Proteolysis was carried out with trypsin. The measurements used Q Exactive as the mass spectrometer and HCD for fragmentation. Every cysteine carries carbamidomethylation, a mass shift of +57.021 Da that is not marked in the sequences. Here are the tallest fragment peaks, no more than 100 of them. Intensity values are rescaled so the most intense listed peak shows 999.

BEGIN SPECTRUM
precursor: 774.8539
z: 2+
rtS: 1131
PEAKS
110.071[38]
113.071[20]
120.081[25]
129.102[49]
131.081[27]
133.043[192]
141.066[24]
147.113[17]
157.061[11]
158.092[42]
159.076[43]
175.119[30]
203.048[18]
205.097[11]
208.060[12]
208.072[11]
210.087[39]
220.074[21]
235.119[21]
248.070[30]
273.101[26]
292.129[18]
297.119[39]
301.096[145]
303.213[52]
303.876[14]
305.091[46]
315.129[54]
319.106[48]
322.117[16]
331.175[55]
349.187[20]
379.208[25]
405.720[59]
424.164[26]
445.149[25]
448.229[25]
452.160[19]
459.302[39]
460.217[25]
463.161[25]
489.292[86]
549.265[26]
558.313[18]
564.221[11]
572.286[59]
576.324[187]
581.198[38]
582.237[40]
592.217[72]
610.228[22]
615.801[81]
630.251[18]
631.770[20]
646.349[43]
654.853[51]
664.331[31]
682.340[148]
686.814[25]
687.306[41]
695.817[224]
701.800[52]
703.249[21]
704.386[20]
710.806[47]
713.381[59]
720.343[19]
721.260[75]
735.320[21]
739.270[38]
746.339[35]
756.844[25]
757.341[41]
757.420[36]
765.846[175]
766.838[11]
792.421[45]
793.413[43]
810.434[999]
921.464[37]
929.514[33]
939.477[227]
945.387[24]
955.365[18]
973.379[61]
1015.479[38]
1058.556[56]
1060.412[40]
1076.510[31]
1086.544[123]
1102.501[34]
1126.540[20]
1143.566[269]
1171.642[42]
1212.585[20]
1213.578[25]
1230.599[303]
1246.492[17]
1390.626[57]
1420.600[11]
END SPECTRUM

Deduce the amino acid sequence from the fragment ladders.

The precursor, m/z 774.8539 with charge state 2+, has neutral mass 1547.693 Da.

y ladder as read from the C-terminus, with water plus a proton (19.018) as the base:
y1 147.113: +128.095 = K
y2 303.213: +156.100 = R
y3 489.292: +186.079 = W
y4 576.324: +87.032 = S
y5 713.381: +137.057 = H
y6 810.434: +97.053 = P
y7 939.477: +129.043 = E
y8 1086.544: +147.067 = F
y9 1143.566: +57.022 = G
y10 1230.599: +87.033 = S
y11 1390.626: +160.027 = C(+57.02)
The last y ion falls 158.07 short of MH+, which corresponds to possibly A + S, or G + T

b ladder, read from the N-terminal end, beginning with a proton (1.007):
b2 159.076: +158.069 = possibly A + S, or G + T
b3 319.106: +160.030 = C(+57.02)
b5 463.161: +144.055 = possibly G + S
b6 610.228: +147.067 = F
b7 739.270: +129.042 = E
b9 973.379: +234.109 = possibly A + Y, or F + S, or H + P
b10 1060.412: +87.033 = S
b11 1246.492: +186.080 = W
Between the last b ion and the whole peptide (MH+ - H2O): 284.20 = possibly K + R

Reading, N- to C-terminus: [158.069]CSGFEPHSWRK (unresolved stretches are given as masses).

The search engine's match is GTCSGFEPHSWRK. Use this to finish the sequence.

158.069: GT, 158.069 by calculation
Its calculated mass is 1547.694 Da, and the precursor gives 1547.693.

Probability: 99%
Explained peaks:
m/z 110.071: immonium H
m/z 120.081: immonium F
m/z 129.102: y1-H2O
m/z 131.081: a2
m/z 133.043: immonium C(cam)
m/z 141.066: b2-H2O
m/z 147.113: y1
m/z 159.076: b2
m/z 205.097: internal GF
m/z 220.074: internal CS-CO
m/z 235.119: internal PH
m/z 248.070: internal CS
m/z 292.129: internal SGF
m/z 301.096: b3-H2O
m/z 303.213: y2
m/z 305.091: internal CSG
m/z 319.106: b3
m/z 405.720: y6++
m/z 445.149: b5-H2O
m/z 452.160: internal CSGF
m/z 463.161: b5
m/z 489.292: y3
m/z 558.313: y4-H2O
m/z 572.286: y9++
m/z 576.324: y4
m/z 592.217: b6-H2O
m/z 610.228: b6
m/z 615.801: y10++
m/z 664.331: internal PHSWR
m/z 686.814: y11-H2O++
m/z 687.306: y11-NH3++
m/z 695.817: y11++
m/z 701.800: b12++
m/z 713.381: y5
m/z 721.260: b7-H2O
m/z 739.270: b7
m/z 746.339: y12++
m/z 765.846: precursor-H2O++
m/z 792.421: y6-H2O
m/z 793.413: y6-NH3
m/z 810.434: y6
m/z 921.464: y7-H2O
m/z 939.477: y7
m/z 945.387: a9
m/z 955.365: b9-H2O
m/z 973.379: b9
m/z 1060.412: b10
m/z 1086.544: y8
m/z 1126.540: y9-NH3
m/z 1143.566: y9
m/z 1212.585: y10-H2O
m/z 1213.578: y10-NH3
m/z 1230.599: y10
m/z 1246.492: b11
m/z 1390.626: y11